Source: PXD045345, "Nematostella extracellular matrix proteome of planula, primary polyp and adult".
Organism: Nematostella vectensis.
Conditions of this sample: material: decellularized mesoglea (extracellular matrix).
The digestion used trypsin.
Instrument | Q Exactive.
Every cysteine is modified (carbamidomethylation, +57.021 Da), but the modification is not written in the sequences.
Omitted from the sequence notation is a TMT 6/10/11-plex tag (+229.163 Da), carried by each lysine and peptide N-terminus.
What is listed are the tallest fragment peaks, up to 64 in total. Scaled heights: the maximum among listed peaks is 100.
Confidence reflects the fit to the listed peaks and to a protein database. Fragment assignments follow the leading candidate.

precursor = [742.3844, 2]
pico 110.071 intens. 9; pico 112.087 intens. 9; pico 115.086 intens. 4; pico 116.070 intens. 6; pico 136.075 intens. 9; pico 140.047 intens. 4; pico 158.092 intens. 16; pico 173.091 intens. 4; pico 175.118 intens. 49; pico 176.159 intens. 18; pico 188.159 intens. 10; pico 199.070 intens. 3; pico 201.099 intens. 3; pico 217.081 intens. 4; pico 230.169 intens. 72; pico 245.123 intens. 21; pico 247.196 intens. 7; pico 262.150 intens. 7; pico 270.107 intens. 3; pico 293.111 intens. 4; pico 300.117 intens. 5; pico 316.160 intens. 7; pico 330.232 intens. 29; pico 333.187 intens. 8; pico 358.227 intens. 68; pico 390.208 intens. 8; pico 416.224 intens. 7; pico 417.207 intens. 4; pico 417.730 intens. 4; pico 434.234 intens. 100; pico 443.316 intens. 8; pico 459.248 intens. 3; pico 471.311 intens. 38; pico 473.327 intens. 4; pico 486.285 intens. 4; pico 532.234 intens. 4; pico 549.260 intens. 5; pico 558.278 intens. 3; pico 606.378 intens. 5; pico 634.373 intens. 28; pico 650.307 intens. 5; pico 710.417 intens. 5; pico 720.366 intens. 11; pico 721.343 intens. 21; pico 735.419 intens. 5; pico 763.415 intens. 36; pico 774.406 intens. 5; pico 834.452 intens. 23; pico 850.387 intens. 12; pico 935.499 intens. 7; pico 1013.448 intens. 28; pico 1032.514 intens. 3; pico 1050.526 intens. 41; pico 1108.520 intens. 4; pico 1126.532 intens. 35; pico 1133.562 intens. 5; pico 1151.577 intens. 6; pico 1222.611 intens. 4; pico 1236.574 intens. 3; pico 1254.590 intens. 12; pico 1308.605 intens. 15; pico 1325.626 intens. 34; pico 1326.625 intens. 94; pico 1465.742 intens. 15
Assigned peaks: 112.087 = imm(R-NH3), 136.075 = imm(Y), 158.092 = y1-NH3, 173.091 = int(AT), 175.118 = y1, 199.070 = int(TD-H2O), 217.081 = int(TD), 230.169 = whole tag, 245.123 = y2-NH3, 262.150 = y2, 293.111 = int(YE), 316.160 = y3-NH3, 330.232 = a1, 333.187 = y3, 358.227 = b1, 416.224 = y4-H2O, 417.207 = y4-NH3, 434.234 = y4, 443.316 = a2, 471.311 = b2, 532.234 = y5-NH3, 549.260 = y5, 606.378 = a3, 634.373 = b3, 650.307 = y6, 721.343 = y7, 735.419 = a4, 763.415 = b4, 834.452 = b5, 850.387 = y8, 935.499 = b6, 1013.448 = y9, 1032.514 = b7-H2O, 1050.526 = b7, 1108.520 = y10-H2O, 1126.532 = y10, 1133.562 = b8-H2O, 1151.577 = b8, 1222.611 = b9
Top hit: QLYEATDTASR 99%
Molecular formula: C60[13C]4H103N16[15N]O23
Calculated mass: 1482.7517 Da
Intensity explained: 72%
Backbone bonds with an ion: 10 of 10
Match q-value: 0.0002
Protein match: Importin N-terminal domain-containing protein (NEMVEDRAFT_v1g30364, A7RIM5)
Species: Nematostella vectensis
Precursor neutral mass: 1482.754 Da
Order not shown by the fragments: none